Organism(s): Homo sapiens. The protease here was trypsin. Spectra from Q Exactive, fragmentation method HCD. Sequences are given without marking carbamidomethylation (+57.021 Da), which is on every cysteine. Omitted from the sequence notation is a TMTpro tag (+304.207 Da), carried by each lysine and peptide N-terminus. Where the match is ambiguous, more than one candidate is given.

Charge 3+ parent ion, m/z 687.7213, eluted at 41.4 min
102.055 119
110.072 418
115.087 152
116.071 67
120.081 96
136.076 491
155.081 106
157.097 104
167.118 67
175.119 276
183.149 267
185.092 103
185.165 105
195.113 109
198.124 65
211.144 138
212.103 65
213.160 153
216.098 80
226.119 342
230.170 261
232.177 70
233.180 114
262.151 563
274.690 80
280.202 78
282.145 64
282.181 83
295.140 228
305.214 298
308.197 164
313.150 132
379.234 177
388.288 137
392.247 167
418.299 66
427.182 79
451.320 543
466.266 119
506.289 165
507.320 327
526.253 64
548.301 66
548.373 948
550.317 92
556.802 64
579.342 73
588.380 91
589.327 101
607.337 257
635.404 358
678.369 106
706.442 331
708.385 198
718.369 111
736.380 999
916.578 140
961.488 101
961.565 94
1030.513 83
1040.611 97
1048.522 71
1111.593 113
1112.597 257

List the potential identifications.
SNTEPQSPPIASPK - 99%

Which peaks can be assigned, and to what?
102.055 Imm-E
157.097 internal SP-CO
167.118 internal PP-CO
183.149 internal PI-CO
185.092 internal SP
195.113 internal PP
198.124 internal PQ-CO
211.144 internal PI
216.098 internal NT
226.119 internal PQ
274.690 y2++
282.145 internal SPP
282.181 internal PIA
295.140 internal PQS-H2O
305.214 whole tag
308.197 internal PPI
313.150 internal PQS
379.234 internal PPIA
392.247 b1
451.320 y1
466.266 internal PPIAS
506.289 b2
507.320 y7++
548.373 y2
579.342 a3
589.327 b3-H2O
607.337 b3
635.404 y3
706.442 y4
708.385 a4
718.369 b4-H2O
736.380 b4
916.578 y6
961.488 b6
1030.513 b7-H2O
1048.522 b7

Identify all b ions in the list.
b1, b2, b3, b4, b6 and b7.

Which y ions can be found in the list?
y1, y2, y3, y4, y6 and y7.

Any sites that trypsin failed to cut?
Missed cleavages: none.

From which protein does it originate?
TATA element modulatory factor (TMF1, P82094), residues 66 to 79.